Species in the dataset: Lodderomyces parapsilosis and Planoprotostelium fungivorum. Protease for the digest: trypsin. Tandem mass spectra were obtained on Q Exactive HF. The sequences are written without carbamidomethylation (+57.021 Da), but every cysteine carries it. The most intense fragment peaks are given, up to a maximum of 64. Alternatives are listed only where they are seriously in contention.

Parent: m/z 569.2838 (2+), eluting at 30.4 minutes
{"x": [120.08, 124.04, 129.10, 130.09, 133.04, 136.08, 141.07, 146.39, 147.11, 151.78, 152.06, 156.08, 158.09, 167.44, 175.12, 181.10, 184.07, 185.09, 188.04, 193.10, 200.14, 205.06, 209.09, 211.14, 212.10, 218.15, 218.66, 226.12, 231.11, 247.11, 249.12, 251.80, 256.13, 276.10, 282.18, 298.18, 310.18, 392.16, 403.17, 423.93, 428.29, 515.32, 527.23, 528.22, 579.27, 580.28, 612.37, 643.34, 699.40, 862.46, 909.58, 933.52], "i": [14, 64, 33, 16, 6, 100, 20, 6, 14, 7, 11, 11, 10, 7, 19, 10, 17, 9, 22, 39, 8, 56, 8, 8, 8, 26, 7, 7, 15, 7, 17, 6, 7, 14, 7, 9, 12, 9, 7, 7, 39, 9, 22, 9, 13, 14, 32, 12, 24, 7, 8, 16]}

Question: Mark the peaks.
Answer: 147.11 -> y1 +K | 218.15 -> y2 +A | 428.29 -> y4 +PL | 515.32 -> y5 +S | 612.37 -> y6 +P | 699.40 -> y7 +S | 862.46 -> y8 +Y | 933.52 -> y9 +A | 205.06 -> b2 +GM(ox) | 276.10 -> b3 +A | 129.10 -> y1-H2O | 130.09 -> y1-NH3 | 298.18 -> y6-NH3++ | 141.07 -> b2-CH4SO | 212.10 -> b3-CH4SO | 185.09 -> int. SP | 211.14 -> int. PL | 282.18 -> int. PLA | 136.08 -> Y immonium

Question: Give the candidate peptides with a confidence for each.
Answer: GM(ox)AYSPSPLAK 99%

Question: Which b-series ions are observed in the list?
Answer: b2 and b3.

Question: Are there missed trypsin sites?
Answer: There are none.

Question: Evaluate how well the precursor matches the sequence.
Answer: The m/z should be 569.2841 in theory, so the error is -0.5 ppm.

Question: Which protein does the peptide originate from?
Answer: LamG-like jellyroll fold domain-containing protein (PROFUN_01122, A0A2P6NCE7, Planoprotostelium fungivorum), residues 167 to 177.